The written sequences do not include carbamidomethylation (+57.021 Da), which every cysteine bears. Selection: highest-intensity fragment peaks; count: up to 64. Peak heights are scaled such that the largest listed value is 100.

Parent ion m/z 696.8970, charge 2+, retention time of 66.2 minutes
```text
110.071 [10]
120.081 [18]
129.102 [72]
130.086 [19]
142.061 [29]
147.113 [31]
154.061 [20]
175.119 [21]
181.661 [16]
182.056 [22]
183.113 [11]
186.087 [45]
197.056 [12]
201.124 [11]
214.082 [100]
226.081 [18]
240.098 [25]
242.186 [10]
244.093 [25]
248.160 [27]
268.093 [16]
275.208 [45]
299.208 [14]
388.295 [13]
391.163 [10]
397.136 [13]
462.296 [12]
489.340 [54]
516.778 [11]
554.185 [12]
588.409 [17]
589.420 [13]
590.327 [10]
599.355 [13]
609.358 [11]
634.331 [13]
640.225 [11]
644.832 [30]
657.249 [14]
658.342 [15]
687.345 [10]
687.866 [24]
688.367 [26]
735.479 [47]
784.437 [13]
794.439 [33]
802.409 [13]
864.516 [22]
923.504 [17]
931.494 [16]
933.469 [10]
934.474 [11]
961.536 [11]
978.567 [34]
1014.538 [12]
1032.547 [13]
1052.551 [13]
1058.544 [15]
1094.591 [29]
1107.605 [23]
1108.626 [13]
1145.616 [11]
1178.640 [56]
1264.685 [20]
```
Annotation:
m/z 147.113: y1
m/z 248.160: y2
m/z 462.296: y4
m/z 609.358: y5
m/z 794.439: y7
m/z 1094.591: y10
m/z 1264.685: y12
m/z 299.208: b3
m/z 599.355: b6
m/z 784.437: b8
m/z 931.494: b9
m/z 1032.547: b10
m/z 516.778: b10^2
m/z 1145.616: b11
m/z 129.102: y1-H2O
m/z 130.086: y1-NH3
m/z 1014.538: b10-H2O
m/z 120.081: Imm-F
Suggested sequence: KGISNVGQFTLTK
Estimated probability: 99%
PTMs: none | Precursor mass error: +1.6 ppm | Intensity explained: 27% | Bond coverage: 8 of 12 | Taxon: Mycobacterium tuberculosis | Neutral mass: 1391.779 Da | Order not shown by the fragments: G2-I3, S4-V6, G7-Q8

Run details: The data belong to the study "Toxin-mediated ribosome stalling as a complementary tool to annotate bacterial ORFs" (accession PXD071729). The biological source of the sample is Mycobacterium tuberculosis H37Rv. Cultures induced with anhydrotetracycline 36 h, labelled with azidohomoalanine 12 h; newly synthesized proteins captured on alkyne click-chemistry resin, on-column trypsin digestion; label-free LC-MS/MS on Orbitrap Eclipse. For digestion, trypsin was used. Source instrument: Orbitrap Eclipse.